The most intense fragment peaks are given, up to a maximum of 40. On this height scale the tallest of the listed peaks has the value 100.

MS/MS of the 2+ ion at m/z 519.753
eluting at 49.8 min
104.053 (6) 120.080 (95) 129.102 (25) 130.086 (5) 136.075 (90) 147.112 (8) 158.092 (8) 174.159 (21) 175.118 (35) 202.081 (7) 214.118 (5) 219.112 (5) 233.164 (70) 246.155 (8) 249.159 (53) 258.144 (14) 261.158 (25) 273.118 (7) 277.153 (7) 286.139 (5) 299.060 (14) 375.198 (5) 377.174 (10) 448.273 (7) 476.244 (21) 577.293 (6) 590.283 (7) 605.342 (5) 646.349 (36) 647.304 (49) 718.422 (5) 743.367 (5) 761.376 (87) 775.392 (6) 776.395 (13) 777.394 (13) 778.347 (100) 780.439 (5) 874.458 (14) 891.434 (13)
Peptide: FLMGNVSDR
Probability: 99%
Mods: none | Calculated monoisotopic mass: 1037.4964 Da | Share of listed intensity explained: 49% | Bond coverage: 7 of 8 | Protein match: Glycerol-3-phosphate transporter (VC_A0137, Q9KN29) | Species: Vibrio cholerae | Neutral mass: 1037.491 Da | Residues the ladder does not order: S7-D8
Matched peaks:
- 104.05: Imm-M
- 120.08: Imm-F
- 158.09: y1-NH3
- 175.12: y1
- 214.12: int. NV
- 233.16: a2
- 261.16: b2
- 273.12: y2-NH3
- 377.17: y3
- 476.24: y4
- 590.28: y5
- 647.30: y6
- 778.35: y7
- 891.43: y8

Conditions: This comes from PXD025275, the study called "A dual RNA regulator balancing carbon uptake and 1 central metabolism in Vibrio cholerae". The sample comes from Vibrio cholerae O1 biovar El Tor str. N16961. Co-immunoprecipitation proteomics to identify proteins binding the small protein VcdP in Vibrio cholerae. Wild-type cells carrying an empty vector control or a SPA-tagged VcdP over-expression plasmid were pulled down with anti-FLAG antibody, in three replicates each. The sample: material: cell lysate immunoprecipitate; genotype: wild type with SPA-tagged vcdP over-expression plasmid; treatment: anti-FLAG pull-down; medium: LB; time: mid-log phase. Enzyme: trypsin. Instrument = Q Exactive Plus; fragmentation = HCD.